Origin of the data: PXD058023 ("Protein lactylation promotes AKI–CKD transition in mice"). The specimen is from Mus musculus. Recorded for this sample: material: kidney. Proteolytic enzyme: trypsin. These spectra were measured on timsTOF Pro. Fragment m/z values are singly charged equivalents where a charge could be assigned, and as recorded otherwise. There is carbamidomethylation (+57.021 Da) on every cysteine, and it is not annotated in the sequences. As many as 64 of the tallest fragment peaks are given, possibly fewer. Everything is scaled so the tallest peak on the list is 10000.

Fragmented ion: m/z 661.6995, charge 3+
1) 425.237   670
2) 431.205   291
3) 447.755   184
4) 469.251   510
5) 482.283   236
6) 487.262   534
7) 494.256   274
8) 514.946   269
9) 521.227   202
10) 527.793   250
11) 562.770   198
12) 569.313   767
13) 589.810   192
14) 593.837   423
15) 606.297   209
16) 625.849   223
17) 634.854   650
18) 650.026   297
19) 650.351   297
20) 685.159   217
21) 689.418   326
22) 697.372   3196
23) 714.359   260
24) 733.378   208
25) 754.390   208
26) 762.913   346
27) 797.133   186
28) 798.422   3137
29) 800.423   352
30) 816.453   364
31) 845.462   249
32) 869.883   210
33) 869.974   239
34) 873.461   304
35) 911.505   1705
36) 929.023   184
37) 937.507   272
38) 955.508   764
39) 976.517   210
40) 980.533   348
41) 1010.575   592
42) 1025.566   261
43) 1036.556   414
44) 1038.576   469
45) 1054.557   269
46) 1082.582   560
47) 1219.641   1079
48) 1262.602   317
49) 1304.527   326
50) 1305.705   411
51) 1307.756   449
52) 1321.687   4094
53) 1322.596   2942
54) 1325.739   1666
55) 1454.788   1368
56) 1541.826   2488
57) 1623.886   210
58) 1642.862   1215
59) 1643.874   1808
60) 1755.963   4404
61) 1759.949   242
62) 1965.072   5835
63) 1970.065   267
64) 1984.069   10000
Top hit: QVLTSEK(hib)TVLTGASGHLR (0.90)
Mods: hydroxyisobutyrylation on K7
Molecular formula: C85H147N25O29
Monoisotopic mass: 1982.0797 Da
Backbone bonds with an ion: 11 of 17
Source protein: Complement C3 (C3, P01027)
Residues: 68-85
Protein's organism: Mus musculus
What each peak is: 425.237 -> b4-NH3, 482.283 -> y4, 487.262 -> b8²⁺, 527.793 -> b9-H2O²⁺, 569.313 -> y5, 634.854 -> b11-H2O²⁺, 697.372 -> y7, 762.913 -> y14-NH3²⁺, 798.422 -> y8, 869.974 -> y16-NH3²⁺, 911.505 -> y9, 955.508 -> b8-H2O, 1010.575 -> y10, 1307.756 -> y12-H2O, 1325.739 -> y12, 1454.788 -> y13, 1541.826 -> y14, 1642.862 -> y15, 1643.874 -> y15 13C, 1755.963 -> y16